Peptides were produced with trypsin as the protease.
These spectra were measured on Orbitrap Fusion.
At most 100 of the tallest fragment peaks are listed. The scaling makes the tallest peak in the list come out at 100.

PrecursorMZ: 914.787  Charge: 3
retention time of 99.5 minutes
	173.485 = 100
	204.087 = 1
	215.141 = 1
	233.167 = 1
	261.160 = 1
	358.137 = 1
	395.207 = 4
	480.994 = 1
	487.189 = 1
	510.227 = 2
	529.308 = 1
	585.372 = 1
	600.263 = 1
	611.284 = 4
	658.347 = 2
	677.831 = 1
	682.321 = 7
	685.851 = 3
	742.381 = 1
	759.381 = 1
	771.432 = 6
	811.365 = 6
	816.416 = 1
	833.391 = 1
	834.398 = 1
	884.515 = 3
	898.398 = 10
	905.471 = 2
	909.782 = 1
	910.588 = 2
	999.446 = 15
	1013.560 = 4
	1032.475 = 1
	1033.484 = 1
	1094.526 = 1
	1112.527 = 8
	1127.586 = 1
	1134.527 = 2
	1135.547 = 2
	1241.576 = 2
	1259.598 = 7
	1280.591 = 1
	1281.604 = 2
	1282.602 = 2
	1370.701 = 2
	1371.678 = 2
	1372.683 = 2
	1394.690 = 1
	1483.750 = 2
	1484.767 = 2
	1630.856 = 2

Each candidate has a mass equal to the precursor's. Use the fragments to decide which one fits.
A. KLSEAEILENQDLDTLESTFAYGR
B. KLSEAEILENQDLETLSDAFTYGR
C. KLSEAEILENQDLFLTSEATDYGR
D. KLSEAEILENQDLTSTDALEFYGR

Result: C, KLSEAEILENQDLFLTSEATDYGR. Matched b and y ion counts: 13 for A, 13 for B, 17 for C and 13 for D.

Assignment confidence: 0.99
Ion assignments: {"y3": 395.207, "y5": 611.284, "y6": 682.321, "y7": 811.365, "y8": 898.398, "y9": 999.446, "y10": 1112.527, "y11": 1259.598, "y12": 1372.683, "y22^3": 834.398, "b5": 529.308, "b6": 658.347, "b7": 771.432, "b8": 884.515, "b9": 1013.560, "b12": 1370.701, "b12^2": 685.851, "b14": 1630.856, "y10-18": 1094.526, "y11-18": 1241.576, "internal LT": 215.141, "internal LF-28": 233.167, "internal LF": 261.160, "internal NQD": 358.137}